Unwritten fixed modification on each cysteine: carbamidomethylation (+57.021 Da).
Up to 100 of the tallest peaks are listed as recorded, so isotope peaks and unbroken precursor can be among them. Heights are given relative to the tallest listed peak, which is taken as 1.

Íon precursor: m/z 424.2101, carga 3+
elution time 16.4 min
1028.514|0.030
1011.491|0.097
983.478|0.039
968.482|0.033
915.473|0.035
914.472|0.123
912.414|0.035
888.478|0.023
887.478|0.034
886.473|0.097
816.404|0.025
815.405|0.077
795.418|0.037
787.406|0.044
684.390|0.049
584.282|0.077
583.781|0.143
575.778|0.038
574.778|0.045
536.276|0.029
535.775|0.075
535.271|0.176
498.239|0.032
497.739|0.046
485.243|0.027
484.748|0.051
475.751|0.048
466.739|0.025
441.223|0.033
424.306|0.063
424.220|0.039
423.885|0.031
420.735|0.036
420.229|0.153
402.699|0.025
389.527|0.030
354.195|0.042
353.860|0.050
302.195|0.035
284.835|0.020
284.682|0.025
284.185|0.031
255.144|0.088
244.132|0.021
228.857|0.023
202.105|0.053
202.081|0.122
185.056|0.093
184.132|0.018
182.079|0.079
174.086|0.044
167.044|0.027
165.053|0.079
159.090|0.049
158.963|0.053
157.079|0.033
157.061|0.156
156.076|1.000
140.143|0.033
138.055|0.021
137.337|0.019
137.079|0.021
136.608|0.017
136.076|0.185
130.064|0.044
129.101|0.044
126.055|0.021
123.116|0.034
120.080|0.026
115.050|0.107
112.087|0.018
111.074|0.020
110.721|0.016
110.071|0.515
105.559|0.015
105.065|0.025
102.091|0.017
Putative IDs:
* SNTEERLWVH	0.99
Chemical formula: C55H83N17O18
Theoretical neutral mass: 1269.6102 Da
Precursor mass error: -1.4 ppm
Share of listed intensity explained: 52%
From protein: Semenogelin-1 (SEMG1, P04279)
Organism: Homo sapiens
Measured neutral mass: 1269.608 Da
Cleavage: one end was not made by the enzyme
Residues the ladder does not order: S1-N2, E5-L7
Peaks accounted for:
m/z 156.076: y1
m/z 110.071: Imm-H
m/z 535.271: y8 2+
m/z 420.229: y6 2+
m/z 583.781: y9-NH3 2+
m/z 202.081: b2
m/z 185.056: b2-NH3
m/z 255.144: y2
m/z 584.282: y9-NH3 2+ isotope
m/z 535.775: y8 2+ isotope
m/z 484.748: y7 2+
m/z 159.090: Imm-W
m/z 174.086: a2
m/z 420.735: y6 2+ isotope
m/z 157.079: y1 isotope
m/z 441.223: y3
m/z 968.482: y7
m/z 536.276: y8 2+ 2nd isotope
m/z 111.074: Imm-H isotope
m/z 112.087: Imm-R-NH3

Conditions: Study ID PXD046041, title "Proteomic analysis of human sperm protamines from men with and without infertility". The sample was taken from Homo sapiens. Sample conditions: material: sperm; extract: acid-extracted protamines, gel bands of protamine 1 and 2. Cleaved with chymotrypsin. Spectrometer: Orbitrap Fusion Lumos.